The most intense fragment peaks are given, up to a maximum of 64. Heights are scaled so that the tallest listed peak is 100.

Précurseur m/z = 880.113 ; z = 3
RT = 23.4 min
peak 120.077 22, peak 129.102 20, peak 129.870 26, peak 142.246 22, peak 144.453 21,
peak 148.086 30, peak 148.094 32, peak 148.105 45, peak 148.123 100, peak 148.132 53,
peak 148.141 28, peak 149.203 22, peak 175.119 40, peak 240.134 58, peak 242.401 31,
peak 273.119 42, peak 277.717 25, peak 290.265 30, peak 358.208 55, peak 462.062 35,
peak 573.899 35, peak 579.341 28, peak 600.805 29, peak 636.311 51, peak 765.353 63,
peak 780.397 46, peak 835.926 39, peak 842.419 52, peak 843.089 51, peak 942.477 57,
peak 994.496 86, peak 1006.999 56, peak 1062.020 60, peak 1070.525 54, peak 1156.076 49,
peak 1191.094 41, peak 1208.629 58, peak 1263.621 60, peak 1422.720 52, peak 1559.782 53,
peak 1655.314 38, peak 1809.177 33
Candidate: ISGAGIQESHVHDVTITKESPNYR (confidence 0.90)
Modifications: none; Matched intensity: 41%; Taxon: Escherichia coli
Interpreted peaks: 994.50 (y8), 765.35 (y6), 1062.02 (y18-17^2), 1208.63 (y10), 240.13 (b3-18), 1070.53 (y18^2), 1559.78 (y13), 1422.72 (y12), 842.42 (y23^3), 636.31 (y5), 780.40 (y13^2), 273.12 (int(SGAG)), 1191.09 (y21^2), 175.12 (y1)

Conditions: The sample is from Escherichia coli. The study develops a neural network (xiRT) to predict chromatographic retention times of crosslinked peptides and uses them to rescore crosslink identifications. Data come from a DSS-crosslinked E. coli lysate separated by SEC, SCX, hSAX and reversed-phase chromatography, and from a crosslinked Fanconi anaemia monoubiquitin ligase complex separated by SCX and reversed phase. E. coli K-12 lysate SEC-fractionated, crosslinked with DSS, pooled, reduced/alkylated, LysC/trypsin digested, SCX and hSAX fractionated; nano-RP C18 50 cm LC, Q Exactive HF (or Fusion Lumos), top10 stepped-HCD, precursors z=3-6. Conditions of this sample: material: Fanconi anaemia monoubiquitin ligase complex; extract: SCX fractionation; fraction: SCX 25 to 28. Digestion enzyme: trypsin.